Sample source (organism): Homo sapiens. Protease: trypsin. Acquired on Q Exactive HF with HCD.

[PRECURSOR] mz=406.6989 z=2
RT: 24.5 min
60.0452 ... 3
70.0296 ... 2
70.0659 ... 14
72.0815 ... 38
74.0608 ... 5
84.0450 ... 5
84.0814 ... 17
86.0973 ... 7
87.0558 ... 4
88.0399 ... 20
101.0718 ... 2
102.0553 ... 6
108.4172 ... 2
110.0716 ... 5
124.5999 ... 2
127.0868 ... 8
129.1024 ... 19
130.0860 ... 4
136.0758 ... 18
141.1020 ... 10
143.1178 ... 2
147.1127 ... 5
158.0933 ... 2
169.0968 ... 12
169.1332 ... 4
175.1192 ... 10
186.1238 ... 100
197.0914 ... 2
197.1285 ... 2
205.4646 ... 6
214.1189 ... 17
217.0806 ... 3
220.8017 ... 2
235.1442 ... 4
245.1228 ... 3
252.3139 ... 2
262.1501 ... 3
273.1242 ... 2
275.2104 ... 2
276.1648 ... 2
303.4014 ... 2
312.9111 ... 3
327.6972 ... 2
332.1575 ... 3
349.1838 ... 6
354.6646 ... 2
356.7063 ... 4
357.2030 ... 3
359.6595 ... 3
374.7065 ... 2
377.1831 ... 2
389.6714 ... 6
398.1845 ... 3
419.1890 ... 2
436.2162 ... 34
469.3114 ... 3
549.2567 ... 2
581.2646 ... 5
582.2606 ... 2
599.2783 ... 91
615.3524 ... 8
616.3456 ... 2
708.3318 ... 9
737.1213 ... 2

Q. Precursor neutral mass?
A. Neutral mass: 811.383 Da; formula: (m/z − 1.00728) × 2.

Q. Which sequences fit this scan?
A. NVYSSSR [near certain, 99%]

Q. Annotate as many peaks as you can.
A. 186.1238 is a2 | 599.2783 is y5 | 72.0815 is imm V | 436.2162 is y4 | 136.0758 is imm Y | 214.1189 is b2 | 175.1192 is y1 | 349.1838 is y3 | 581.2646 is y5-H2O | 87.0558 is a1 | 332.1575 is y3-NH3 | 60.0452 is imm S | 245.1228 is y2-NH3 | 398.1845 is precursor-NH3²⁺ | 262.1501 is y2 | 377.1831 is b3 | 158.0933 is y1-NH3 | 197.0914 is b2-NH3 | 419.1890 is y4-NH3

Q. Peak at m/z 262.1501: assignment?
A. The signal at m/z 262.1501 corresponds to y2, namely the last 2 residues (SR), charge 1+.

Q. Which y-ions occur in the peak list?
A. y1, y2, y3, y4 and y5.

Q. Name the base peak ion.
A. The ion at m/z 186.1238 is a2, corresponding to the first 2 residues (NV), charge 1+, minus CO.

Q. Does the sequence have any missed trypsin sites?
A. None were missed.